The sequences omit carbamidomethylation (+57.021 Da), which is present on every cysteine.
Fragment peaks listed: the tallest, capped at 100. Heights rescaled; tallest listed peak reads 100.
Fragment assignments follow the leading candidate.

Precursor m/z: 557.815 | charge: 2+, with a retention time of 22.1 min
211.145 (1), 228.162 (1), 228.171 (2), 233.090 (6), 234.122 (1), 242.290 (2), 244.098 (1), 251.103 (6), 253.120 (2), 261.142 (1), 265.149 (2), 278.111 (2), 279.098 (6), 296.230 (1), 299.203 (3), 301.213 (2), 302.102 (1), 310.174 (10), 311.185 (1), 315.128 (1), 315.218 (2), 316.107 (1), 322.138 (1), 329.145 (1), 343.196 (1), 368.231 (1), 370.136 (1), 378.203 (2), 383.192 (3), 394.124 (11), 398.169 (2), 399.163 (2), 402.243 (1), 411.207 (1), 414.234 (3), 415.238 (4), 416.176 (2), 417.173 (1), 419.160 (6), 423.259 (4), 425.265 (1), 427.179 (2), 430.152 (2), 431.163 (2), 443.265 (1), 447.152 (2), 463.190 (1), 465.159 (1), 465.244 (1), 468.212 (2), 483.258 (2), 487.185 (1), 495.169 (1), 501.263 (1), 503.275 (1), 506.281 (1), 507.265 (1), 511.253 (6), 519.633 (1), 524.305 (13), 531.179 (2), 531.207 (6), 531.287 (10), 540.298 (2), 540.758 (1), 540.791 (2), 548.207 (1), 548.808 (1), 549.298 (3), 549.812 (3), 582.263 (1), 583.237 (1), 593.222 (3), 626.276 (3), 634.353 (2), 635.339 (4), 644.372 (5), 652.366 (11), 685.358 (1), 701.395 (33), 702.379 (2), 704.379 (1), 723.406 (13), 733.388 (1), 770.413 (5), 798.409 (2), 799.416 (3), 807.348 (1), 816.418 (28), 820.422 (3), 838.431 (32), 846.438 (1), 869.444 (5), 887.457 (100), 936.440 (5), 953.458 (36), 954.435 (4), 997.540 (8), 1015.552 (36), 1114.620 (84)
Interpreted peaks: 211.15 b2-NH3 | 228.17 b2 | 402.24 y3 | 414.23 b4 | 531.29 y4 | 548.81 precursor-H2O^2 | 549.30 precursor-NH3^2 | 644.37 y5 | 701.40 y6 | 798.41 y7-H2O | 816.42 y7 | 869.44 y8-H2O | 887.46 y8 | 997.54 y9-H2O | 1015.55 y9 | 1114.62 precursor
Likeliest peptide: VKAN[+0.9840]GIELNR
How sure: firm
Runners-up: n/a
Modified residues: deamidation on N4 | Formula: C47H83N15O16 | Calculated mass: 1113.6142 Da | Intensity explained: 52% | Cleavages seen: 7 of 9 | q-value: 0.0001 | Protein: Large ribosomal subunit protein bL20 (rplT, A5FP04) | Order not shown by the fragments: L8-R10

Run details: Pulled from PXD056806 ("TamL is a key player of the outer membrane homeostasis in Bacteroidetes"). The specimen is from Flavobacterium johnsoniae. Recorded for this sample: medium: CYE medium. Proteins were cut into peptides with trypsin. Mass spectrometer: timsTOF Pro.